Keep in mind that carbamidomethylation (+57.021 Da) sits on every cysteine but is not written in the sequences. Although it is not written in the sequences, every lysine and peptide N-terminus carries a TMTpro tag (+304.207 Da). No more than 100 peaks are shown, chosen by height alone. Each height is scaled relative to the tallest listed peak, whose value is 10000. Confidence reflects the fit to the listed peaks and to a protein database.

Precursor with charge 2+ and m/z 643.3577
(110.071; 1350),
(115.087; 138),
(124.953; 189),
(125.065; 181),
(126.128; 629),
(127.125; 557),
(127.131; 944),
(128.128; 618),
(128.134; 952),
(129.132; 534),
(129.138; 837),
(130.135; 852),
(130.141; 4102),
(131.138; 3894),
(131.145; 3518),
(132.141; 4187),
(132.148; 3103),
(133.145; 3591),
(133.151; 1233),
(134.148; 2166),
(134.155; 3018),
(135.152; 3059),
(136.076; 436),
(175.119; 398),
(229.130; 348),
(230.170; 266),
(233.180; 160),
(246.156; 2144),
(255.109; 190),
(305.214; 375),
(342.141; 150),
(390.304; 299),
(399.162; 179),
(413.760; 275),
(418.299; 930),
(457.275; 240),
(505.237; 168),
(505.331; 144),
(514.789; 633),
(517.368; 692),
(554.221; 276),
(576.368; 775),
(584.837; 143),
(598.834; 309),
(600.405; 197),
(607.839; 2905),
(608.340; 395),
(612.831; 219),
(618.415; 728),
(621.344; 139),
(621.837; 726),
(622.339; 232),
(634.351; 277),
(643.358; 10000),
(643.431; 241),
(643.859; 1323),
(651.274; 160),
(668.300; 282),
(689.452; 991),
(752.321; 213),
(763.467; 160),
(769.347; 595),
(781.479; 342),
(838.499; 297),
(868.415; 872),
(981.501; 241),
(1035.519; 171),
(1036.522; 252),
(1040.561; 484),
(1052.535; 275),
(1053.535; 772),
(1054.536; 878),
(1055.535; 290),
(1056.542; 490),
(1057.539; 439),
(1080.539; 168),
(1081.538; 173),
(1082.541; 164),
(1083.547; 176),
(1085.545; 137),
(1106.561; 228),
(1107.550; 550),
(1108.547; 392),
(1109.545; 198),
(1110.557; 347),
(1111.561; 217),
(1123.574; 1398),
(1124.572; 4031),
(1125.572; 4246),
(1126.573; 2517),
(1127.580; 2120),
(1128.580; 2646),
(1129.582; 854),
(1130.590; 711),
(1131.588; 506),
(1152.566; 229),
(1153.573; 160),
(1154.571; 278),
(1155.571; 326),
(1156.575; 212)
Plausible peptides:
1. LVTYGSDRA: confident
Calculated monoisotopic mass: 1284.6999 Da | Share of listed intensity explained: 61% | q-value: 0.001 | Source protein: Propionyl-CoA carboxylase alpha chain, mitochondrial (Pcca, Q91ZA3) | Residues: 448-456 | Organism: Mus musculus | Neutral mass: 1284.701 Da | Termini: one end was not made by the enzyme
What each peak is:
- y2, 246.156
- y5, 505.237
- y6, 668.300
- y7, 769.347
- y8, 868.415
- b1, 418.299
- b2, 517.368
- b3, 618.415
- b4, 781.479
- b5, 838.499
- b7, 1040.561
- b8++, 598.834
- y2-NH3, 229.130
- y6-NH3, 651.274
- y7-NH3, 752.321
- b3-H2O, 600.405
- b4-H2O, 763.467
- a1, 390.304
- prec-H2O++, 634.351
- prec++, 643.358
- immonium Y, 136.076
- cleaved tag, 305.214
- reporter, 126.128
- reporter, 127.125
- reporter, 127.131
- reporter, 128.128
- reporter, 128.134
- reporter, 129.132
- reporter, 129.138
- reporter, 130.135
- reporter, 130.141
- reporter, 131.138
- reporter, 131.145
- reporter, 132.141
- reporter, 132.148
- reporter, 133.145
- reporter, 133.151
- reporter, 134.148
- reporter, 134.155
- reporter, 135.152
- prec++ 13C, 643.859

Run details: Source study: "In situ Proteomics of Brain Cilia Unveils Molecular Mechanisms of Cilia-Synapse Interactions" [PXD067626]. Species sampled: Mus musculus. Sample details: extract: streptavidin-enriched biotinylated proteins; fraction: fraction 5. Protease used: trypsin. Precursor fragmentation: HCD.